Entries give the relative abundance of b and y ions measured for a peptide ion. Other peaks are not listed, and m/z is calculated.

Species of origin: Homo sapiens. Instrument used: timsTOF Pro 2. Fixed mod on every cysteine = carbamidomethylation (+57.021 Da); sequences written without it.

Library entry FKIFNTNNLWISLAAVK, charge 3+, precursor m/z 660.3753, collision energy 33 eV
- 276.17: 0.297 [b(2)]
- 389.25: 0.385 [b(3)]
- 444.27: 0.450 [y(8)++]
- 490.25: 0.583 [b(8)++]
- 501.34: 0.505 [y(5)]
- 588.37: 0.472 [y(6)]
- 650.37: 0.769 [b(5)]
- 701.46: 0.132 [y(7)]
- 865.46: 0.406 [b(7)]
- 887.53: 1.000 [y(8)]
- 979.50: 0.297 [b(8)]
- 1092.58: 0.110 [b(9)]

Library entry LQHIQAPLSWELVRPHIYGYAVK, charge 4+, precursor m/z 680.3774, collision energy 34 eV
- 346.20: 1.000 [b(6)++]
- 379.21: 0.281 [b(3)]
- 394.72: 0.677 [b(7)++]
- 407.23: 0.740 [y(7)++]
- 475.76: 0.677 [y(8)++]
- 492.29: 0.479 [b(4)]
- 494.78: 0.448 [b(9)++]
- 524.28: 0.458 [y(9)++]
- 537.30: 0.469 [y(5)]
- 602.34: 0.406 [y(10)++]
- 620.35: 0.417 [b(5)]
- 651.87: 0.250 [y(11)++]
- 691.39: 0.729 [b(6)]
- 700.37: 0.781 [y(6)]
- 708.41: 0.854 [y(12)++]
- 772.93: 0.708 [y(13)++]
- 865.97: 0.500 [y(14)++]
- 901.53: 0.438 [b(8)]
- 909.49: 0.219 [y(15)++]
- 966.03: 0.521 [y(16)++]
- 988.56: 0.844 [b(9)]
- 1014.56: 0.312 [y(17)++]
- 1047.56: 0.448 [y(9)]
- 1114.10: 0.688 [y(19)++]
- 1120.11: 0.115 [b(19)++]
- 1203.66: 0.448 [y(10)]
- 1303.68: 0.281 [b(11)]

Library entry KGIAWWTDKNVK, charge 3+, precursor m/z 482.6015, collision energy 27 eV
- 360.22: 0.400 [y(3)]
- 370.24: 0.167 [b(4)]
- 488.32: 1.000 [y(4)]
- 556.32: 0.167 [b(5)]
- 600.81: 0.550 [b(10)++]
- 603.35: 0.367 [y(5)]
- 650.35: 0.917 [b(11)++]
- 704.39: 0.767 [y(6)]
- 890.47: 0.517 [y(7)]
- 1076.55: 0.350 [y(8)]

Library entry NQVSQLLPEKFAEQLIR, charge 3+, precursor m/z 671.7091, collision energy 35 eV
- 243.11: 0.214 [b(2)]
- 288.20: 0.188 [y(2)]
- 342.18: 0.241 [b(3)]
- 429.21: 0.625 [b(4)]
- 438.75: 0.661 [y(7)++]
- 502.80: 0.188 [y(8)++]
- 529.35: 0.330 [y(4)]
- 557.27: 0.107 [b(5)]
- 567.32: 0.241 [y(9)++]
- 615.85: 0.554 [y(10)++]
- 658.39: 0.473 [y(5)]
- 672.39: 0.205 [y(11)++]
- 728.93: 0.179 [y(12)++]
- 729.43: 0.339 [y(6)]
- 792.96: 1.000 [y(13)++]
- 836.48: 0.098 [y(14)++]
- 876.49: 0.393 [y(7)]
- 886.01: 0.464 [y(15)++]
- 1004.59: 0.411 [y(8)]
- 1133.63: 0.295 [y(9)]
- 1230.68: 0.473 [y(10)]
- 1343.77: 0.589 [y(11)]